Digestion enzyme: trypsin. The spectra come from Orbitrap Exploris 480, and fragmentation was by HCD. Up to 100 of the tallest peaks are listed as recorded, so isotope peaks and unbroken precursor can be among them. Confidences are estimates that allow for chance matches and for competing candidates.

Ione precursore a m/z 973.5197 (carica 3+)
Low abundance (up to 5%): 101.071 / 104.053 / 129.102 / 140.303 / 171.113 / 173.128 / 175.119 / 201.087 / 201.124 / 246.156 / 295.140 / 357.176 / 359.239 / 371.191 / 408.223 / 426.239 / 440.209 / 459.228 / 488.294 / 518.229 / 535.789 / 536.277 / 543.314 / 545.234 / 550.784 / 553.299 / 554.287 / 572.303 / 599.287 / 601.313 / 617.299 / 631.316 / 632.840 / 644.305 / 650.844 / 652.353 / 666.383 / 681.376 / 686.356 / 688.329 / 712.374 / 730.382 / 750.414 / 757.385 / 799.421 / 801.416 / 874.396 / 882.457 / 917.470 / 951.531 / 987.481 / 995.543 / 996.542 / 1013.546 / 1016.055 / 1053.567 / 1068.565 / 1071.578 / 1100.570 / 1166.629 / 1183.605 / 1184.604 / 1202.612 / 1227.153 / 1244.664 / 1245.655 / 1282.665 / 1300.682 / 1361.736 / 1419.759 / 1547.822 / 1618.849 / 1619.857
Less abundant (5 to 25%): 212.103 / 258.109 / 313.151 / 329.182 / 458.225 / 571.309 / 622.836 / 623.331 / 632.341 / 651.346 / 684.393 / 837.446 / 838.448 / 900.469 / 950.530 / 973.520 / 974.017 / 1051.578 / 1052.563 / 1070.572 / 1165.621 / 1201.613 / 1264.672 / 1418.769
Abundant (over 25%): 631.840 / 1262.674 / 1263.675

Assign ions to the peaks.
175.119  y1
246.156  y2
359.239  y3
651.346  y5
750.414  y6
837.446  y7
950.530  y8
1051.578  y9
1165.621  y10
1262.674  y11
631.840  y11++
1361.736  y12
681.376  y12++
1418.769  y13
1618.849  y15
201.124  b2
329.182  b3
458.225  b4
571.309  b5
684.393  b6
799.421  b7
900.469  b8
1013.546  b9
1070.572  b10
1201.613  b11
1300.682  b12
1244.664  y11-H2O
1245.655  y11-NH3
622.836  y11-H2O++
623.331  y11-NH3++
801.416  y15-NH3++
440.209  b4-H2O
553.299  b5-H2O
554.287  b5-NH3
666.383  b6-H2O
882.457  b8-H2O
995.543  b9-H2O
1052.563  b10-H2O
1183.605  b11-H2O
1282.665  b12-H2O
173.128  a2
543.314  a5
171.113  internal-LG
201.087  internal-AE
212.103  internal-PN
258.109  internal-QE
295.140  internal-PNT-H2O
313.151  internal-PNT
357.176  internal-VAEG
371.191  internal-LQE
101.071  Imm-Q
104.053  Imm-M
459.228  b4 M+1
632.341  y11++ M+1
632.840  y11++ M+2
652.353  y5 M+1
838.448  y7 M+1
951.531  y8 M+1
996.542  b9-H2O M+1
1053.567  b10-H2O M+1
1071.578  b10 M+1
1166.629  y10 M+1
1184.604  b11-H2O M+1
1202.612  b11 M+1
1263.675  y11 M+1
1264.672  y11 M+2
1619.857  y15 M+1

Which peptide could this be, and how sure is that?
SLQEILDTLGMVAEGVPNTLSVYEIAR
Posterior probability: 90%
Alternatives: none

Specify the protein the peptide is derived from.
Glycerol-3-phosphate dehydrogenase [NAD(P)+] (gpsA, B2UQ94), residues 271 to 297.

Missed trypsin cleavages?
Zero missed sites.

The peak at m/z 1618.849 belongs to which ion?
At m/z 1618.849 the ion is y15, which denotes the last 15 residues (AEGVPNTLSVYEIAR), charge 1+.